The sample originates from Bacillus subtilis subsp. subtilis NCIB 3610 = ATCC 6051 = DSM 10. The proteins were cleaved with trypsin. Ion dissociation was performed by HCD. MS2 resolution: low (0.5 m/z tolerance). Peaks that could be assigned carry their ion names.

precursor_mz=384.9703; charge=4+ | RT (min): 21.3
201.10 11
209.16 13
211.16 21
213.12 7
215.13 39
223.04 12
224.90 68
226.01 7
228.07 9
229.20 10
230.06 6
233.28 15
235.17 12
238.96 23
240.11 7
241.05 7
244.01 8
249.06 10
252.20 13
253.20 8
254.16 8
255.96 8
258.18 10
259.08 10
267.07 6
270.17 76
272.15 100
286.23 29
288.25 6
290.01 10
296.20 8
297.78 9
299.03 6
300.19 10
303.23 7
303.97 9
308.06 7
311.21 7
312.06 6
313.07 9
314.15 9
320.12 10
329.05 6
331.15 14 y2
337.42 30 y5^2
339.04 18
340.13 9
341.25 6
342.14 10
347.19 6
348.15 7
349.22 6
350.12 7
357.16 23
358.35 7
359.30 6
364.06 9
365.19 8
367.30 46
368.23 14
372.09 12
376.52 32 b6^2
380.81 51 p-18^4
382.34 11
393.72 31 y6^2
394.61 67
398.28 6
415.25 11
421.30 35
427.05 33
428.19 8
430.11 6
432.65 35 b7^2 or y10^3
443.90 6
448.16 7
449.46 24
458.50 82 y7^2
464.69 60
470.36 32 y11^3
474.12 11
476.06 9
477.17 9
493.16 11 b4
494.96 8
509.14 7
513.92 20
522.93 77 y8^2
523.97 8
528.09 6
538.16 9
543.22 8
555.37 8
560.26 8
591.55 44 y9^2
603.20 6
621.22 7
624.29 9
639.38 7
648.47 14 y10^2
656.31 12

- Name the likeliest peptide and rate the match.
  KLNHEELTQLRR
Confidence in the match: very strong
Alternatives: nothing close